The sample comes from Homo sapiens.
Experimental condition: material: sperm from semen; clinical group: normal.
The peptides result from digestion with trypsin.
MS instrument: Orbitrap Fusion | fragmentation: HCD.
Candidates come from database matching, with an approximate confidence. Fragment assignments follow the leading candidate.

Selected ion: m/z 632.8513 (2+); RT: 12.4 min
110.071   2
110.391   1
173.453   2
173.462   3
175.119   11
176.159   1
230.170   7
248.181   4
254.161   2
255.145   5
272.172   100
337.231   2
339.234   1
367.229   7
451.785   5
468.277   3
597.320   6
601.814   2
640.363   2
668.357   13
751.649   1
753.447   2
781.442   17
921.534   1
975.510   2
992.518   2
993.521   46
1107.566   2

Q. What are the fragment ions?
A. Imm-H = 110.071, y1 = 175.119, cleaved tag = 230.170, y2-H2O = 254.161, y2-NH3 = 255.145, y2 = 272.172, a1 = 339.234, b1 = 367.229, b2 = 468.277, b3 = 597.320, a4 = 640.363, b4 = 668.357, a5 = 753.447, b5 = 781.442, b7-H2O = 975.510, b7 = 993.521

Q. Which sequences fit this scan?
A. [TMT6plex]-HTEAIPDPR, 0.90